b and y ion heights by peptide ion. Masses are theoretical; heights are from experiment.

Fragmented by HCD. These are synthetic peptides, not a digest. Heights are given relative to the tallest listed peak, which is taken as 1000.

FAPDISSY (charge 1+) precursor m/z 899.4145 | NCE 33
* 182.081 70 [y1]
* 219.113 260 [b2]
* 269.113 200 [y2]
* 356.145 100 [y3]
* 431.193 270 [b4]
* 469.229 120 [y4]
* 544.277 180 [b5]
* 631.309 70 [b6]
* 681.309 1000 [y6]
* 718.341 40 [b7]
* 752.346 60 [y7]

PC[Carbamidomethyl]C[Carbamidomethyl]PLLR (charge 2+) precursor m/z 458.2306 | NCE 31
* 175.119 210 [y1]
* 258.091 360 [b2]
* 288.203 30 [y2]
* 329.689 20 [y5++]
* 401.287 20 [y3]
* 409.704 80 [y6++]
* 418.121 130 [b3]
* 498.340 630 [y4]
* 628.258 30 [b5]
* 658.370 860 [y5]
* 818.401 1000 [y6]

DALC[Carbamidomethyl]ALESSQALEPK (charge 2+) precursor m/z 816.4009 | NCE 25
* 147.113 50 [y1]
* 187.071 90 [b2]
* 244.166 1000 [y2]
* 300.155 190 [b3]
* 373.208 330 [y3]
* 460.186 160 [b4]
* 486.292 70 [y4]
* 531.223 290 [b5]
* 557.329 110 [y5]
* 644.307 220 [b6]
* 666.827 180 [y12++]
* 685.388 70 [y6]
* 723.369 100 [y13++]
* 758.887 10 [y14++]
* 772.420 170 [y7]
* 773.350 160 [b7]
* 859.452 430 [y8]
* 947.414 30 [b9]
* 988.495 520 [y9]
* 1075.472 40 [b10]
* 1101.579 350 [y10]
* 1146.510 130 [b11]
* 1172.616 310 [y11]
* 1259.594 80 [b12]
* 1332.646 120 [y12]
* 1388.636 60 [b13]

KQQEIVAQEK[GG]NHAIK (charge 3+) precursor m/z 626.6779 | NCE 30
* 147.113 160 [y1]
* 257.161 30 [b2]
* 260.197 90 [y2]
* 331.234 90 [y3]
* 399.229 30 [b7++]
* 468.293 50 [y4]
* 477.262 40 [y7++]
* 514.262 100 [b4]
* 541.291 50 [y8++]
* 576.810 150 [y9++]
* 582.336 90 [y5]
* 626.344 260 [y10++]
* 627.346 1000 [b5]
* 726.414 150 [b6]
* 747.407 60 [y12++]
* 774.400 40 [b12++]
* 797.452 130 [b7]
* 809.918 80 [b13++]
* 811.436 150 [y13++]
* 824.474 110 [y6]
* 866.460 150 [b14++]
* 875.466 130 [y14++]
* 953.516 140 [y7]
* 1081.575 90 [y8]
* 1152.612 120 [y9]

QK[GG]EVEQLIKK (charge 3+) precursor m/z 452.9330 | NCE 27
* 147.113 370 [y1]
* 251.192 140 [y4++]
* 275.208 540 [y2]
* 315.221 280 [y5++]
* 364.682 110 [b5++]
* 371.204 70 [b2]
* 379.742 160 [y6++]
* 388.292 850 [y3]
* 428.712 100 [b6++]
* 429.276 190 [y7++]
* 493.798 240 [y8++]
* 500.246 70 [b3]
* 501.376 1000 [y4]
* 599.315 170 [b4]
* 605.843 110 [b9++]
* 614.867 180 [y9++]
* 629.434 800 [y5]
* 728.357 190 [b5]
* 758.477 340 [y6]
* 856.416 120 [b6]
* 857.545 50 [y7]
* 969.500 30 [b7]
* 986.588 50 [y8]
* 1082.584 40 [b8]

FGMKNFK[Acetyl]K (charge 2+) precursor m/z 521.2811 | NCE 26
* 147.113 520 [y1]
* 205.097 210 [b2]
* 317.218 240 [y2]
* 336.138 40 [b3]
* 353.716 130 [y5++]
* 419.236 490 [y6++]
* 447.747 1000 [y7++]
* 464.233 30 [b4]
* 578.330 500 [y4]
* 706.425 460 [y5]
* 725.344 140 [b6]
* 837.465 230 [y6]
* 894.487 290 [y7]
* 895.449 560 [b7]

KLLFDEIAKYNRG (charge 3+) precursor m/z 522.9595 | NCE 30
* 242.186 50 [b2]
* 319.174 70 [y5++]
* 346.183 80 [y3]
* 354.693 90 [y6++]
* 355.270 30 [b3]
* 411.235 70 [y7++]
* 475.756 140 [y8++]
* 509.247 350 [y4]
* 533.270 100 [y9++]
* 606.804 390 [y10++]
* 617.366 50 [b5]
* 637.342 220 [y5]
* 663.346 1000 [y11++]
* 708.379 370 [y6]
* 719.888 730 [y12++]
* 746.408 150 [b6]
* 821.463 150 [y7]
* 859.492 50 [b7]
* 930.529 40 [b8]
* 950.505 30 [y8]
* 1065.532 70 [y9]
* 1212.601 40 [y10]

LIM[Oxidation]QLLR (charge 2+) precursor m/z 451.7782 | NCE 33
* 175.119 439 [y1]
* 227.175 207 [b2]
* 288.203 159 [y2]
* 338.694 73 [y5++]
* 374.211 61 [b3]
* 395.236 98 [y6++]
* 401.287 159 [y3]
* 502.269 24 [b4]
* 529.346 537 [y4]
* 676.381 1000 [y5]
* 789.465 146 [y6]

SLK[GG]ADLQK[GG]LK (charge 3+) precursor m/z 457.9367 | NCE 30
* 147.113 290 [y1]
* 201.123 360 [b2]
* 222.134 30 [b3++]
* 251.671 10 [y3++]
* 260.197 410 [y2]
* 315.166 80 [b5++]
* 315.700 10 [y4++]
* 371.708 30 [b6++]
* 372.242 60 [y5++]
* 443.261 410 [b3]
* 465.274 20 [y7++]
* 502.335 1000 [y3]
* 514.298 170 [b4]
* 556.807 20 [b8++]
* 586.343 740 [y8++]
* 629.325 260 [b5]
* 630.393 500 [y4]
* 642.885 40 [y9++]
* 742.409 130 [b6]
* 743.477 150 [y5]
* 858.504 270 [y6]
* 870.468 40 [b7]
* 929.541 190 [y7]

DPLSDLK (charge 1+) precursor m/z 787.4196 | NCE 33
* 147.113 130 [y1]
* 213.087 170 [b2]
* 260.197 320 [y2]
* 326.171 200 [b3]
* 375.224 170 [y3]
* 413.203 330 [b4]
* 462.256 380 [y4]
* 528.230 380 [b5]
* 575.340 90 [y5]
* 641.314 160 [b6]
* 672.393 1000 [y6]

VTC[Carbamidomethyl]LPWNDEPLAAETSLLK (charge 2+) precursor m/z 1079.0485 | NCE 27
* 147.113 30 [y1]
* 201.123 60 [b2]
* 260.197 40 [y2]
* 361.154 530 [b3]
* 373.281 30 [y3]
* 460.313 40 [y4]
* 474.238 250 [b4]
* 561.361 80 [y5]
* 571.291 40 [b5]
* 690.403 80 [y6]
* 757.370 40 [b6]
* 761.440 130 [y7]
* 793.907 30 [y14++]
* 832.477 80 [y8]
* 842.433 1000 [y15++]
* 871.413 40 [b7]
* 898.975 170 [y16++]
* 945.562 20 [y9]
* 978.990 40 [y17++]
* 986.440 20 [b8]
* 1029.514 10 [y18++]
* 1042.614 450 [y10]
* 1115.483 40 [b9]
* 1171.657 160 [y11]
* 1286.684 170 [y12]
* 1325.620 10 [b11]
* 1396.657 20 [b12]
* 1400.727 200 [y13]
* 1467.694 10 [b13]
* 1586.806 90 [y14]
* 1683.859 980 [y15]
* 1796.943 20 [y16]